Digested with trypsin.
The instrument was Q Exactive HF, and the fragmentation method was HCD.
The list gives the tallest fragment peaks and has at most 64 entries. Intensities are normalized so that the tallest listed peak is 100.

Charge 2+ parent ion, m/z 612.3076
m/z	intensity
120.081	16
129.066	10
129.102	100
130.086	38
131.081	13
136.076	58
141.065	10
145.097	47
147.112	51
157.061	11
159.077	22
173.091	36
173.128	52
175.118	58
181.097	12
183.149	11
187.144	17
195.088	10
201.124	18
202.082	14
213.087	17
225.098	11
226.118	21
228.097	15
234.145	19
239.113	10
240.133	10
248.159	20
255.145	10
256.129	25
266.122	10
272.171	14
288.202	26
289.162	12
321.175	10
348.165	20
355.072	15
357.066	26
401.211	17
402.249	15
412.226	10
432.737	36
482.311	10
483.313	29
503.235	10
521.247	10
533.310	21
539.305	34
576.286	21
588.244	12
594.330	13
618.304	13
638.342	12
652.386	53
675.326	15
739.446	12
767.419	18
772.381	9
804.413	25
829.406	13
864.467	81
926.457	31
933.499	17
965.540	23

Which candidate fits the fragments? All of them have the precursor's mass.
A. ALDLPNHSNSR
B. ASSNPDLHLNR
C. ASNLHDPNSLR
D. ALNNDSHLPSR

B, ASSNPDLHLNR. Matched b and y ions: 1 for A, 9 for B, 3 for C and 1 for D.

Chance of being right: 99%
Matched peaks:
m/z 175.118: y1 +R
m/z 289.162: y2 +N
m/z 402.249: y3 +L
m/z 539.305: y4 +H
m/z 652.386: y5 +L
m/z 767.419: y6 +D
m/z 864.467: y7 +P
m/z 432.737: y7++
m/z 159.077: b2 +AS
m/z 141.065: b2-H2O
m/z 228.097: b3-H2O
m/z 131.081: a2